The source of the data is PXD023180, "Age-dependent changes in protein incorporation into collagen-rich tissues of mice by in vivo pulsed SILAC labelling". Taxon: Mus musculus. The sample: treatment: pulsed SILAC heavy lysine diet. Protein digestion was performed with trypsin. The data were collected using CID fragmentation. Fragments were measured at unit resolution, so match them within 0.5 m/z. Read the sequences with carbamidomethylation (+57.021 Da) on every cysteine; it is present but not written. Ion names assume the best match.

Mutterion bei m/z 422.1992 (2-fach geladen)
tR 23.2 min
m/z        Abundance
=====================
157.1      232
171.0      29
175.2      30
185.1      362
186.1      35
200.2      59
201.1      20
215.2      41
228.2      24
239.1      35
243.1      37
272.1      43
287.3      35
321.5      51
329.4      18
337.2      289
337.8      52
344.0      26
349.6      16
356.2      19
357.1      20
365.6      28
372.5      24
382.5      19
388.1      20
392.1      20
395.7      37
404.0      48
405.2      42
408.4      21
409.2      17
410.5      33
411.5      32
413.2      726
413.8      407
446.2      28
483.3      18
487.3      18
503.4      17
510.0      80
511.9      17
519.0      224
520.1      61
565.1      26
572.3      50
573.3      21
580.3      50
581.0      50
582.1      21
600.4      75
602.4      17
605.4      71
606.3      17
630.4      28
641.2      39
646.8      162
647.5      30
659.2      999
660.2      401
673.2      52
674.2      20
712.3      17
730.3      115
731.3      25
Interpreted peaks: y4 572.3, y5 +S 659.2, y6 +A 730.3, b2 +LA 185.1, b3 +S 272.1, y5-H2O 641.2, a2 157.1, precursor-H2O(2+) 413.2, y4 iso1 573.3, y5 iso1 660.2, y6 iso1 731.3
Leading candidate: LASYM(ox)DK
P(correct): 0.95
Elemental formula: C36H58N8O13S; Theoretical neutral mass: 842.3844 Da; Explained intensity: 53%; Backbone bonds with an ion: 3 of 6; From protein: Keratin, type I cytoskeletal 10 (Krt10, P02535); Position in protein: 155-161; Species: Mus musculus; Neutral mass: 842.384 Da